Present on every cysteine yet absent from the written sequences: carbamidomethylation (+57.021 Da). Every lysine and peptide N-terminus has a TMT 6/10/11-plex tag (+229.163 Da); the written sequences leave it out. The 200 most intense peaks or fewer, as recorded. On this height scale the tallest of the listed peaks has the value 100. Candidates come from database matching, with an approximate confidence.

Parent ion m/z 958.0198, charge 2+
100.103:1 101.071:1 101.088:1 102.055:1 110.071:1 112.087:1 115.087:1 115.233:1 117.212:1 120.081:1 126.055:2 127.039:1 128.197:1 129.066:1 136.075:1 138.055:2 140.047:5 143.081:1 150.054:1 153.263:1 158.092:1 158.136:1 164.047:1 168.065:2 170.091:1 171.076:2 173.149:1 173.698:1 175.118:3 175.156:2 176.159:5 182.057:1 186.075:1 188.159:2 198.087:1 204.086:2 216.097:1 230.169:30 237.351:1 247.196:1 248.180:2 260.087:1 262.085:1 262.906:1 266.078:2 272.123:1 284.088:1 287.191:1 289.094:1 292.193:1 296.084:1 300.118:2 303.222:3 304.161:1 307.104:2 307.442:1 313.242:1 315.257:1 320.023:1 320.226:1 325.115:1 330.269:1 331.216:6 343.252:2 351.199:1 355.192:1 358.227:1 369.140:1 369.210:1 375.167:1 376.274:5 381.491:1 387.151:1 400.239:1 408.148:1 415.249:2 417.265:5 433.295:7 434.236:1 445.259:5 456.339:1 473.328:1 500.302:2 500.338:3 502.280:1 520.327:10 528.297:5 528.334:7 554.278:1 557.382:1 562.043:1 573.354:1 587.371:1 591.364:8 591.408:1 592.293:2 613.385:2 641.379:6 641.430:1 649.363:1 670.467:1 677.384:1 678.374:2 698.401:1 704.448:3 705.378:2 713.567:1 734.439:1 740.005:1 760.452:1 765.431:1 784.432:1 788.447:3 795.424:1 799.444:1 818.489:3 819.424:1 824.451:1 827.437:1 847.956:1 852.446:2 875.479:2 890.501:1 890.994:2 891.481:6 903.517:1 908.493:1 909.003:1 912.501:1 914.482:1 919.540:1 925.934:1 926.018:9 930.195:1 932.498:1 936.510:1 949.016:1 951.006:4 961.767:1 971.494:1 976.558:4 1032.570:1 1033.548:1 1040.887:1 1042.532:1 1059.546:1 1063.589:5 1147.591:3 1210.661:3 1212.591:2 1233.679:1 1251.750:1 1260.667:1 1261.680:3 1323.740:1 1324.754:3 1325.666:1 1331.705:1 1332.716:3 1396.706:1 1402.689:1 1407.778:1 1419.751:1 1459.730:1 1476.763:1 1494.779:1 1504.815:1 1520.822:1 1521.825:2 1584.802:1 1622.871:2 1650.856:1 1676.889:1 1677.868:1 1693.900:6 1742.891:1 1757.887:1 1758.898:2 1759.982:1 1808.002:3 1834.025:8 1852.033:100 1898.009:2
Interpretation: TNM[Oxidation]LFSGTNIASGK (99%)
Formula: C77[13C]8H141N19[15N]2O26S
Monoisotopic mass: 1914.0286 Da
Error: -1.9 ppm
Intensity explained: 34%
Cleavages seen: 13 of 13
Protein: Calcium-transporting ATPase (NEMVEDRAFT_v1g160437, A7RM93)
Location: 205-218
Neutral mass: 1914.025 Da
Stretches of unproven order: none
Fragment matches: immonium F at 120.08; int. ASG-H2O at 198.09; int. ASG at 216.10; cleaved tag at 230.17; a_1 at 303.22; b_1 at 331.22; int. NM[Oxidation]L at 375.17; y_1 at 376.27; a_2 at 417.27; y_2 at 433.30; b_2 at 445.26; y_3 at 520.33; b_3-CH4SO at 528.30; y_4-H2O at 573.35; y_4 at 591.36; b_3 at 592.29; b_4-CH4SO at 641.38; a_4 at 677.38; y_5 at 704.45; b_4 at 705.38; b_5-CH4SO at 788.45; y_6 at 818.49; a_5 at 824.45; b_5 at 852.45; b_6-CH4SO at 875.48; y_7 at 919.54; precursor-CH4SO 2+ at 926.02; b_7-CH4SO at 932.50; precursor-H2O 2+ at 949.02; y_8 at 976.56; b_8-CH4SO at 1033.55; y_9 at 1063.59; b_9-CH4SO at 1147.59; y_10 at 1210.66; b_10-CH4SO at 1260.67; y_11 at 1323.74; b_11-CH4SO at 1331.71; y_13-CH4SO at 1520.82

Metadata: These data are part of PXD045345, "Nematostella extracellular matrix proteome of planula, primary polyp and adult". Material from Nematostella vectensis was analysed. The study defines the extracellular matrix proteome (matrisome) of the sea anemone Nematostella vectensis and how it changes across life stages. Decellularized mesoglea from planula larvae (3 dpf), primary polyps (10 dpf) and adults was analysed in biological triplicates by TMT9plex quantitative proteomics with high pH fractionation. Sample details: material: decellularized mesoglea (extracellular matrix). Peptides were produced with trypsin as the protease. MS/MS acquired on Q Exactive.